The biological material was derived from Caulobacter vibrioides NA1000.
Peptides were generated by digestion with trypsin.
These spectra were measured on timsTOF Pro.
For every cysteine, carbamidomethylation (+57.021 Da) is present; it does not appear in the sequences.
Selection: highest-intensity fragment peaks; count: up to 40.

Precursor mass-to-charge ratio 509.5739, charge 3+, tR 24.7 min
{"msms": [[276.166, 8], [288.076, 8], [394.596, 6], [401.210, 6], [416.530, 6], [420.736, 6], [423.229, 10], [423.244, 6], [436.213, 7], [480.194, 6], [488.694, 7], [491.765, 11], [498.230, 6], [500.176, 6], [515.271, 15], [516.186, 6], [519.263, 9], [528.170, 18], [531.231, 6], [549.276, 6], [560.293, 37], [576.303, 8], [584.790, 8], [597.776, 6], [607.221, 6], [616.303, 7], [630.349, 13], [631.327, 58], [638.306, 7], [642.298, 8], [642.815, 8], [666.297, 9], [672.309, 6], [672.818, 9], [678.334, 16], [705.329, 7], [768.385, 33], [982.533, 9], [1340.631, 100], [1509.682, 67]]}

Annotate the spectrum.
276.166 = y2, 423.229 = y3, 491.765 = y8++, 549.276 = y9++, 560.293 = y4, 584.790 = y10++, 631.327 = y5, 642.298 = y11++, 768.385 = y6, 982.533 = y8, 1340.631 = y12

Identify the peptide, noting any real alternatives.
1. WGDADTLHAHFTR, probability 99%

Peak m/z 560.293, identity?
Peak at m/z 560.293, assigned y4: the last 4 residues (HFTR), charge 1+.